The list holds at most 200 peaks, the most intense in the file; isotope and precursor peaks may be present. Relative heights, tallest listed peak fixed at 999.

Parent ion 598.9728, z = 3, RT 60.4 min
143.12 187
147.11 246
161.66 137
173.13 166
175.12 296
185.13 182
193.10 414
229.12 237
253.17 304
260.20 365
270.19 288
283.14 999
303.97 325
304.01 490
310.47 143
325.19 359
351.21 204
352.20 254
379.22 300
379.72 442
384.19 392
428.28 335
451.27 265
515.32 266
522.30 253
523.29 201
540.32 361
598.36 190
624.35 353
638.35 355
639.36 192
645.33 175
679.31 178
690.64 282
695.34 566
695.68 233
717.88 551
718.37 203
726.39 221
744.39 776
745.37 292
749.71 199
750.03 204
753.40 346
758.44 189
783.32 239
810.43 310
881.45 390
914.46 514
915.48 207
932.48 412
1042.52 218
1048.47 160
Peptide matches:
* IRPGEAEQFESTVGFK | fairly confident
Elemental formula: C80H123N21O26 | Precursor error: +1.0 ppm | Explained intensity: 19% | Backbone bonds with an ion: 7 of 15 | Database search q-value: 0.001 | Protein match: Band 4.1-like protein 2 isoform X1 (wu:fi46h04, A0AC58I782) | Neutral mass: 1793.897 Da | Order taken from the database: I1-R2, P3-A6, F9-E10, S11-V13, G14-F15
Ion assignments: 147.11 (y1), 175.12 (b3-H2O²⁺), 253.17 (b2-NH3), 270.19 (b2), 351.21 (y3), 624.35 (b6), 638.35 (y6), 881.45 (b8), 914.46 (y8), 1042.52 (y9)

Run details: Organism(s): Danio rerio. Conditions of this sample: material: photoreceptor outer segments (retina); genotype: bbs1 knockout; time: adult, 5 months; extract: sucrose gradient enriched outer segments. The sample was digested using trypsin. Tandem mass spectra were obtained on Q Exactive HF by means of HCD fragmentation.